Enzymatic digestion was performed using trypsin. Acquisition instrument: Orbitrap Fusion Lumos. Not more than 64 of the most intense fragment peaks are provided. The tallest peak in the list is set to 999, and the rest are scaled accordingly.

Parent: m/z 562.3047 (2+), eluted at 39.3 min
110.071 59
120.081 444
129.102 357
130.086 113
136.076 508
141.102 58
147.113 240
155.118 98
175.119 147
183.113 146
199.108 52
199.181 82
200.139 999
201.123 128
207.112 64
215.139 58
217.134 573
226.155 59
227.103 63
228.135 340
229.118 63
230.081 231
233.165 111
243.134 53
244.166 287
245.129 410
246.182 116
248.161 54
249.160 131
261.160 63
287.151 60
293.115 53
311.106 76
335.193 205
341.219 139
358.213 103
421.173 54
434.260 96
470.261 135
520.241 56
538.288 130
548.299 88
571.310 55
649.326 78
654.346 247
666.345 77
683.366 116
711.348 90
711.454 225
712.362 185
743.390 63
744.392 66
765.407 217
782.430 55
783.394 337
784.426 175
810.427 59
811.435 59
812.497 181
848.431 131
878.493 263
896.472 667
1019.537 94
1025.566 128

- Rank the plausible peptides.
  - NILEGYVSTK - confident, 99%

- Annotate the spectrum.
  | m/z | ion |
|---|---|
| 129.102 | y1-18 |
| 130.086 | y1-17 |
| 136.076 | Y immonium |
| 147.113 | y1 |
| 200.139 | a2 |
| 228.135 | b2 |
| 248.161 | y2 |
| 335.193 | y3 |
| 341.219 | b3 |
| 434.260 | y4 |
| 470.261 | b4 |
| 654.346 | y6 |
| 783.394 | y7 |
| 896.472 | y8 |

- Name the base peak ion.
  The ion observed at m/z 200.139 is a2. It represents the first 2 residues (NI), charge 1+, minus CO.